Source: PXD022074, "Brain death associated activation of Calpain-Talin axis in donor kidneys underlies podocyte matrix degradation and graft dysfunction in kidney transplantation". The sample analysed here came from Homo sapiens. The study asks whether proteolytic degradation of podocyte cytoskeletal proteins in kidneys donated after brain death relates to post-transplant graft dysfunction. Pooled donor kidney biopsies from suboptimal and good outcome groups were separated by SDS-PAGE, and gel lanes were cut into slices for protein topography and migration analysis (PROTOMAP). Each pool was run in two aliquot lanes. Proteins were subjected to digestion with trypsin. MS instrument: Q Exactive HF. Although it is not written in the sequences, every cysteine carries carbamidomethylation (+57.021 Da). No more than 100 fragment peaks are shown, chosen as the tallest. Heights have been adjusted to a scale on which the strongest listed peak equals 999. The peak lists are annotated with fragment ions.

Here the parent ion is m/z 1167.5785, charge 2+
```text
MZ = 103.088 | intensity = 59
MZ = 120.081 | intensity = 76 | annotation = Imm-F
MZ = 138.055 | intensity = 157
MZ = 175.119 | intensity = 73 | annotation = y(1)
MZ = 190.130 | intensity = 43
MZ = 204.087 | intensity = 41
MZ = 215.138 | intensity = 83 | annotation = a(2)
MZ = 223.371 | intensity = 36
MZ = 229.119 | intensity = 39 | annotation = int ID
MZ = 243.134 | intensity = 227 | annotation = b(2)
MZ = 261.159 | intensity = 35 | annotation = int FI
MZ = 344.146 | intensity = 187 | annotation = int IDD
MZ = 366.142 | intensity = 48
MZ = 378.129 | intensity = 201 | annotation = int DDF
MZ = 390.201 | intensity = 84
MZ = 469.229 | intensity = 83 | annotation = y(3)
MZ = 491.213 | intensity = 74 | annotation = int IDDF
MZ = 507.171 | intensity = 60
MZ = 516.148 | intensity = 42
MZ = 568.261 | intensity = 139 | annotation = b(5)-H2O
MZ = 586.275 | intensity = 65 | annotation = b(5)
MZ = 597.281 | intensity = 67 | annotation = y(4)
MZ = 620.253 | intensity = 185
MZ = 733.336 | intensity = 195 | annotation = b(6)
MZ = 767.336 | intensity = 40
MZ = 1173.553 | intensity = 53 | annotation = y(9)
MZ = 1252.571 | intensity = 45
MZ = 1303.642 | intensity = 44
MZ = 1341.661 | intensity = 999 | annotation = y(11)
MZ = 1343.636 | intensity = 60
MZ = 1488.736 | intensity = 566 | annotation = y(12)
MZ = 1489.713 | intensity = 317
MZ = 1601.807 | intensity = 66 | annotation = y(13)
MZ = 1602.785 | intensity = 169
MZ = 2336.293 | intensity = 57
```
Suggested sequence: ELIDDFIFPASNVYLQYMR
Estimated confidence: secure, 99%
Alternatives: nothing close
PTMs: none
Mass error: +1.0 ppm
Intensity explained: 69%
Backbone bonds with an ion: 9 of 18
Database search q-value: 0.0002
Protein's organism: Homo sapiens
Neutral mass: 2333.142 Da